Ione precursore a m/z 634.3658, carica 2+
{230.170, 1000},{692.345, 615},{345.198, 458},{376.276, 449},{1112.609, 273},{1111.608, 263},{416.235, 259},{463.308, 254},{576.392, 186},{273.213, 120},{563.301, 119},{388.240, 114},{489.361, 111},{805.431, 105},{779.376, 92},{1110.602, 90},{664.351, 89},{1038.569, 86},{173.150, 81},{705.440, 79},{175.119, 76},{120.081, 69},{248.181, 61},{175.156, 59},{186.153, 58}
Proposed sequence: [TMT6plex]-DAFEISK[TMT6plex] (confidence 0.99)
Mods: a TMT 6/10/11-plex tag on the N-terminus and a TMT 6/10/11-plex tag on K7; Elemental formula: C52[13C]8H96N10[15N]2O17; Calculated mass: 1266.7225 Da; Cleavages seen: 6 of 6; Observed mass: 1266.717 Da
Assignments:
{230.170, 1000} <whole tag>,{692.345, 615} <b(4)>,{345.198, 458} <b(1)>,{376.276, 449} <y(1)>,{1112.609, 273} <none>,{1111.608, 263} <none>,{416.235, 259} <b(2)>,{463.308, 254} <y(2)>,{576.392, 186} <y(3)>,{273.213, 120} <none>,{563.301, 119} <b(3)>,{388.240, 114} <a(2)>,{489.361, 111} <none>,{805.431, 105} <b(5)>,{779.376, 92} <none>,{1110.602, 90} <none>,{664.351, 89} <a(4)>,{1038.569, 86} <none>,{173.150, 81} <none>,{705.440, 79} <y(4)>,{175.119, 76} <none>,{120.081, 69} <immonium F>,{248.181, 61} <none>,{175.156, 59} <none>,{186.153, 58} <none>

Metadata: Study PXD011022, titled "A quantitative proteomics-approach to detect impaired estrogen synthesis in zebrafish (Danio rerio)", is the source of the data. Source organism: Danio rerio. Recorded for this sample: material: testis; time: 21 days exposure. The sample was digested using trypsin. Spectrometer: Q Exactive.